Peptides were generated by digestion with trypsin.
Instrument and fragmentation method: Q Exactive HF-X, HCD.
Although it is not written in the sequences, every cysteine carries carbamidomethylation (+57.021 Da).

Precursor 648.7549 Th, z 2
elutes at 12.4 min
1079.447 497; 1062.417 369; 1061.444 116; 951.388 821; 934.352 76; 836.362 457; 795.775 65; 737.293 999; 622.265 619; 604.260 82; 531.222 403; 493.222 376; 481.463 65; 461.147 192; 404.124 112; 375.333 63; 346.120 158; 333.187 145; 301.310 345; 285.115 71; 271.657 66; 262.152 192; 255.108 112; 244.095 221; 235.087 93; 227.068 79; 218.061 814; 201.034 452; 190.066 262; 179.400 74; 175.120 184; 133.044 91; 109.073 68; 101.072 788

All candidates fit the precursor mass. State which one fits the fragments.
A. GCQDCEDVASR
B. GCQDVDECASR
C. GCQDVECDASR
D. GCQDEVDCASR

Option: B; peptide: GCQDVDECASR. Ion types: b and y; matched: 9 for A, 12 for B, 10 for C and 10 for D.

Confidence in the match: 0.99
Peak assignments: 737.293 (y6), 951.388 (y8), 218.061 (b2), 101.072 (imm. Q), 622.265 (y5), 1079.447 (y9), 836.362 (y7), 531.222 (y9-H2O^2), 493.222 (y4), 1062.417 (y9-NH3), 190.066 (a2), 244.095 (int(QD)), 262.152 (y2), 461.147 (b4), 175.120 (y1), 346.120 (b3), 333.187 (y3), 1061.444 (y9-H2O), 404.124 (int(CQD)), 133.044 (imm. C(cam)), 604.260 (y5-H2O)